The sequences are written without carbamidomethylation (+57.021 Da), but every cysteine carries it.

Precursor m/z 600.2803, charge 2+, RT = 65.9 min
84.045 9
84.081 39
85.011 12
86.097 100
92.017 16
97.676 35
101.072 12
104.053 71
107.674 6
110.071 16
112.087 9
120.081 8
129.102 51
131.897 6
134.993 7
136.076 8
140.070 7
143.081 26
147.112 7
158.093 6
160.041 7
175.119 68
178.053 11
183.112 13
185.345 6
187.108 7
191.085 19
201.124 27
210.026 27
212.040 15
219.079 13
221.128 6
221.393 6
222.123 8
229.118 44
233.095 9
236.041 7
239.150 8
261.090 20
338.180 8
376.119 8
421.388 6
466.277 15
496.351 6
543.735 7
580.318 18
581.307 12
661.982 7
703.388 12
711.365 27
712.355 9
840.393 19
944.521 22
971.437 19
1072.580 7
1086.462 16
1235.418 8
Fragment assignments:
84.05: imm(E-H2O)
84.08: imm(K-NH3)
86.10: imm(L/I)
104.05: imm(M)
112.09: imm(R-NH3)
136.08: imm(Y)
158.09: y1-NH3
175.12: y1
201.12: a2
229.12: b2
233.10: int ME-CO
261.09: int ME
338.18: y2
376.12: int DME
466.28: y3
543.74: y8^2
580.32: y4
711.37: y5
840.39: y6
971.44: y7
1086.46: y8
Call: LDMEMNKYR
How sure: tentative
Close rivals: IDMEMNKYR, tentative

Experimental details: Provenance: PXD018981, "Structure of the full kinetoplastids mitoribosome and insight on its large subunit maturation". The study's record names Leishmania tarentolae and Trypanosoma cruzi cruzi. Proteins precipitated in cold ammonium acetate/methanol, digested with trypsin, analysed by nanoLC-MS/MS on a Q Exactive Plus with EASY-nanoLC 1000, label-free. The digestion used trypsin. The method of fragmentation was HCD.